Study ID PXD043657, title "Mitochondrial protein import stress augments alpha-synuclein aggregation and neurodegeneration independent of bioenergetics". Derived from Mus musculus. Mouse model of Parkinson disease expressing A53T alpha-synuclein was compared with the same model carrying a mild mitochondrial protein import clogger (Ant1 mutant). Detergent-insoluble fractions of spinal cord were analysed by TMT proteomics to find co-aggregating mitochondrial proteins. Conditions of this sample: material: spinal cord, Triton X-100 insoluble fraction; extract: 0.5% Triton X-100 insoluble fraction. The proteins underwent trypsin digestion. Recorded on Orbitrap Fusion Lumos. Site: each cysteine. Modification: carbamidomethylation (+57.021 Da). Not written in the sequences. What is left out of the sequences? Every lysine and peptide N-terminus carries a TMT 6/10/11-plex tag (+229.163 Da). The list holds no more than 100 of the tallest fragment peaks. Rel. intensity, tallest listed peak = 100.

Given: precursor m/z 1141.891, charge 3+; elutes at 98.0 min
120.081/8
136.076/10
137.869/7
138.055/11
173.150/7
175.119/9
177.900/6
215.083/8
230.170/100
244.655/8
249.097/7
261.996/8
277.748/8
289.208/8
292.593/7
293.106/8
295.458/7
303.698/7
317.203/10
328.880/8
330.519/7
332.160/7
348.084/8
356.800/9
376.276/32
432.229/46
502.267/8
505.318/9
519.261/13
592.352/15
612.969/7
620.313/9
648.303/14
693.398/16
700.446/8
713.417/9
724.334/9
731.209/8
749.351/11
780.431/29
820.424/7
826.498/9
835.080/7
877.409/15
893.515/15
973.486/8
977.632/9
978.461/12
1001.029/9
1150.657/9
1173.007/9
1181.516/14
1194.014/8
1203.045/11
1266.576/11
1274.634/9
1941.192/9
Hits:
- SDSETQTENSDREFSSPFSAVISTSEK (firm)
Molecular formula: C138[13C]8H229N35[15N]2O57 | Theoretical neutral mass: 3422.6367 Da | Explained intensity: 57% | Backbone bonds with an ion: 15 of 26 | From protein: Inositol polyphosphate 1-phosphatase (Inpp1, P49442) | Taxon: Mus musculus | Neutral mass: 3422.651 Da | Stretches of unproven order: E8-D11, R12-F18, S19-V21
Peak identities: 376.276 y1; 505.318 y2; 592.352 y3; 693.398 y4; 780.431 y5; 893.515 y6; 1150.657 y9; 1001.029 y16(2+); 317.203 b1; 432.229 b2; 519.261 b3; 648.303 b4; 749.351 b5; 877.409 b6; 978.461 b7; 289.208 a1; 620.313 a4; 332.160 internal SPF; 502.267 internal PFSAV; 120.081 imm. F; 230.170 cleaved tag